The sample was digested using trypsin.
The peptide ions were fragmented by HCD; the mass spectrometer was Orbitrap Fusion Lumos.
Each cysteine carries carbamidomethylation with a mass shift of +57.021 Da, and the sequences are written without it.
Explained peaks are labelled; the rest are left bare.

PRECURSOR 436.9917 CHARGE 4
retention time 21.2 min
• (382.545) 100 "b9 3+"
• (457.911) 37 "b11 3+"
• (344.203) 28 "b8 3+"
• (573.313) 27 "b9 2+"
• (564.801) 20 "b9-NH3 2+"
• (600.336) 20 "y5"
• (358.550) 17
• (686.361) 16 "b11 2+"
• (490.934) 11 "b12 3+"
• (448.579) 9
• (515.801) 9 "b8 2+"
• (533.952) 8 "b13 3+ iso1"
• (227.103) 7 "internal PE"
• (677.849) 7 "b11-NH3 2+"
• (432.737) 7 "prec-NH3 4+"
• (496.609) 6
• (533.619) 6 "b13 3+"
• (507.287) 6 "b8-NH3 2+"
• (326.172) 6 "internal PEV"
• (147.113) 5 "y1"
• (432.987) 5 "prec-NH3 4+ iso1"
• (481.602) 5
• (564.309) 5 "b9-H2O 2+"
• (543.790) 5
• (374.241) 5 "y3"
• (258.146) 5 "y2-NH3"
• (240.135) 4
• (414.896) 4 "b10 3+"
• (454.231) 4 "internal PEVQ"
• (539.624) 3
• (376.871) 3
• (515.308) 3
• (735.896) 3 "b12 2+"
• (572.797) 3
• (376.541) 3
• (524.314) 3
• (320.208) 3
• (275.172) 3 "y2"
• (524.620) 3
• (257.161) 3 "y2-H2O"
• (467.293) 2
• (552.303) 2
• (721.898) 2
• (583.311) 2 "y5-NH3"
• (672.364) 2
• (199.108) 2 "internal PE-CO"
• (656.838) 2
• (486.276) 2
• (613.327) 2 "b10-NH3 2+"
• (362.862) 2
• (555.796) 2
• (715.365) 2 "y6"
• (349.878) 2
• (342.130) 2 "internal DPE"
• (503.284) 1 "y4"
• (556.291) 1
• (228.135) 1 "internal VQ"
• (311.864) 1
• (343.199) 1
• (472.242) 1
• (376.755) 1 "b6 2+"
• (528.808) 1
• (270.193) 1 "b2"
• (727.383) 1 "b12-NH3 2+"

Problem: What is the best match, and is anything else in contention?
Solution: RLIGRRYDDPEVQK
Confidence in the match: very strong

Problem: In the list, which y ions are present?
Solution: y1, y2, y3, y4, y5 and y6.

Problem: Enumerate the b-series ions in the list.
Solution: b2, b6, b8, b9, b10, b11, b12 and b13.

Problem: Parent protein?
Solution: Stress-70 protein, mitochondrial (HSPA9, P38646, Homo sapiens), residues 122 to 135 (not unique: other genes encoding it, 1).